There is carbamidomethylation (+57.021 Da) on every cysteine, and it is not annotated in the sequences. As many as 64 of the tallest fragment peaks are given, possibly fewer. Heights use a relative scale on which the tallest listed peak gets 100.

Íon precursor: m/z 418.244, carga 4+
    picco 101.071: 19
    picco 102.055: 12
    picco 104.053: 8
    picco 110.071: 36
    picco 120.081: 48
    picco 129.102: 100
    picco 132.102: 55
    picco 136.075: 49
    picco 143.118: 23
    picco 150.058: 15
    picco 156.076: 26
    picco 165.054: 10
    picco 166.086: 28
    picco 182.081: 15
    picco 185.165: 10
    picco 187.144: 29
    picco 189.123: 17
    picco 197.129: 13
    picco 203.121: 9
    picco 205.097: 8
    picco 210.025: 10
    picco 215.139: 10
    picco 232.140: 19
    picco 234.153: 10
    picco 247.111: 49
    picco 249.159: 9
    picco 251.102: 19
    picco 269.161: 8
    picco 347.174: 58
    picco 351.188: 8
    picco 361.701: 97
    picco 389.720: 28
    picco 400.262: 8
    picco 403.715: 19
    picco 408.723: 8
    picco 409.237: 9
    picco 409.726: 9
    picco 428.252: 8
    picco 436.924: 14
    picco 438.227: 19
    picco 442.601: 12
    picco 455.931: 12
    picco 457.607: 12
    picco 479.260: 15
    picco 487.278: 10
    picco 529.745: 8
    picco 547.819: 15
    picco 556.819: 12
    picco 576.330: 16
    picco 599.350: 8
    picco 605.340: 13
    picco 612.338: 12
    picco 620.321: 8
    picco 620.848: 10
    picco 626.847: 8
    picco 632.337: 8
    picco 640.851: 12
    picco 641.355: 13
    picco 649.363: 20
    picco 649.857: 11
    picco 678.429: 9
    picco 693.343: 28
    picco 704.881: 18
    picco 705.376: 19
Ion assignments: imm Q = 101.071, imm E = 102.055, y1 = 132.102, y2 = 189.123, b7²⁺ = 428.252, b9-H2O²⁺ = 547.819, b9²⁺ = 556.819, b10-NH3²⁺ = 612.338, b10²⁺ = 620.848
Putative IDs:
* KIIRTNEKEQLQGL (0.90)
Mods: none
Chemical formula: C72H128N22O23
Calculated monoisotopic mass: 1668.9523 Da
Explained intensity: 13%
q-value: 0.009
Protein: Alpha-internexin (INA, Q16352)
Residues: 88-101
Organism: Homo sapiens
Residues the ladder does not order: K1-E7, K8-E9, L11-Q12

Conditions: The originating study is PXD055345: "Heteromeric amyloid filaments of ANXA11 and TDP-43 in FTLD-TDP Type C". In terms of species, the sample is from Homo sapiens. Conditions of this sample: material: prefrontal cortex, sarkosyl-insoluble filament extract; clinical group: FTLD-TDP type C; extract: sarkosyl-insoluble, chymotrypsin digest; fraction: 3. The protease used was chymotrypsin. Recorded with HCD fragmentation (instrument: Q Exactive Plus).